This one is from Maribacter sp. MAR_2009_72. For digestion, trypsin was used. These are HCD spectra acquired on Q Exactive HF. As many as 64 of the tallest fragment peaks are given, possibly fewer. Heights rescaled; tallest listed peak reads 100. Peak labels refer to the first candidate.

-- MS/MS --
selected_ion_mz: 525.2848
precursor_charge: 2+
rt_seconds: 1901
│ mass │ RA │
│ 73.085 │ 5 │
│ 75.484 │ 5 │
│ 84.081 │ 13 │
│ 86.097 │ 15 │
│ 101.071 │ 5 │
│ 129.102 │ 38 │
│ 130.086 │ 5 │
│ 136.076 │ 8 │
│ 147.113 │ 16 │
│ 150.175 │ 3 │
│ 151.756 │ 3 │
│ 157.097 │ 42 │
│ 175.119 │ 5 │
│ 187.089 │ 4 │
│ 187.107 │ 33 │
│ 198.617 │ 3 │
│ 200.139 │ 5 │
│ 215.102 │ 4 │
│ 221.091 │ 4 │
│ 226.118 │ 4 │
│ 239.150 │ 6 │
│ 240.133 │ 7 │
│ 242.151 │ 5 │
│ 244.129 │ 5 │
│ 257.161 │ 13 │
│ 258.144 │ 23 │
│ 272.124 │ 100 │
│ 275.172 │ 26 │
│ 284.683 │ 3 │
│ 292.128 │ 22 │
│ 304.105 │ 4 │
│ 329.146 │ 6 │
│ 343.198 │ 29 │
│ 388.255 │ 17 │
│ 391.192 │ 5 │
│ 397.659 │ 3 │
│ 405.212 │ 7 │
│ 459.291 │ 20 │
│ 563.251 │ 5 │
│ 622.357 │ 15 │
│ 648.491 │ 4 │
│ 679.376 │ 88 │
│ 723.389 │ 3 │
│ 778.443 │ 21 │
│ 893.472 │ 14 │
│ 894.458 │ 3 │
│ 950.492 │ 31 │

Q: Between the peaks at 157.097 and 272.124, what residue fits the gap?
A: The residue matching the gap of 115.027 is aspartate (D), residue mass 115.027.

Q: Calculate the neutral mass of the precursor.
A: Neutral mass = 2 × (m/z − 1.00728) = 1048.555 Da.

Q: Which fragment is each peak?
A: 84.081 is immonium K-NH3; 86.097 is immonium L/I; 101.071 is immonium Q; 129.102 is a2; 130.086 is y1-NH3; 136.076 is immonium Y; 147.113 is y1; 157.097 is b2; 187.107 is internal-DV-CO; 215.102 is internal-DV; 221.091 is internal-GY; 242.151 is internal-IQ; 244.129 is a3; 257.161 is y2-H2O; 258.144 is y2-NH3; 272.124 is b3; 275.172 is y2; 292.128 is internal-GYA; 329.146 is internal-GDVG; 388.255 is y3; 405.212 is internal-GYAI; 459.291 is y4; 622.357 is y5; 679.376 is y6; 778.443 is y7; 893.472 is y8; 950.492 is y9

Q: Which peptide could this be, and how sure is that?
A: VGDVGYAIQK, probability 99%

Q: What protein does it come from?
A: Methionine aminopeptidase (map, A0ABY0U1E1, Maribacter dokdonensis), residues 145 to 154.

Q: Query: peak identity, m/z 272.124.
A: The ion b3 gives the peak at m/z 272.124; it corresponds to the first 3 residues (VGD), charge 1+.